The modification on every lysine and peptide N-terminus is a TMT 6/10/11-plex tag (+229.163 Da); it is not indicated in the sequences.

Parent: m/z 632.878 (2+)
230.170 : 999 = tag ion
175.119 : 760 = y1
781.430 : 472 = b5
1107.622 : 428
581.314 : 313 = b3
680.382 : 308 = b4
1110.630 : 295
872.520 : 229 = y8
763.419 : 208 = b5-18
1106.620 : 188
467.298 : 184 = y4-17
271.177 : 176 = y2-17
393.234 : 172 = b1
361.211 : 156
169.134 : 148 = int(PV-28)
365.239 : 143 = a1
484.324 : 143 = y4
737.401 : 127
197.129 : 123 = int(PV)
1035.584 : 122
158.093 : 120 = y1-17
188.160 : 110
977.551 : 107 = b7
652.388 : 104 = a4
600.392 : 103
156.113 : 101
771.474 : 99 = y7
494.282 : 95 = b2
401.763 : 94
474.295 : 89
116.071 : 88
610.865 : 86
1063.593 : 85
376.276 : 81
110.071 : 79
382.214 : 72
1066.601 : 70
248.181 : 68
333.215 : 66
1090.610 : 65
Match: YTSVTPVLR
Confidence: high, 99%
Matched intensity: 66% | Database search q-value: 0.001 | Measured neutral mass: 1263.741 Da | Cleavage: one end was not made by the enzyme | Stretches of unproven order: P6-V7

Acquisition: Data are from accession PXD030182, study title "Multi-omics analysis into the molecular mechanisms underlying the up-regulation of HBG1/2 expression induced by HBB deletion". The analysed material came from Homo sapiens. FASP trypsin digestion, 6-plex TMT labelling, HPLC peptide fractionation, TiO2 phosphopeptide enrichment; nano-LC (EASY-nLC 1000) C18 gradient with formic acid/acetonitrile, Orbitrap Exploris 480, DDA top-15 HCD. Sample details: strain: HUDEP2; material: cells; mixed conditions: wild type and HBB knockout. The digesting enzyme was trypsin. Tandem mass spectra were obtained by HCD.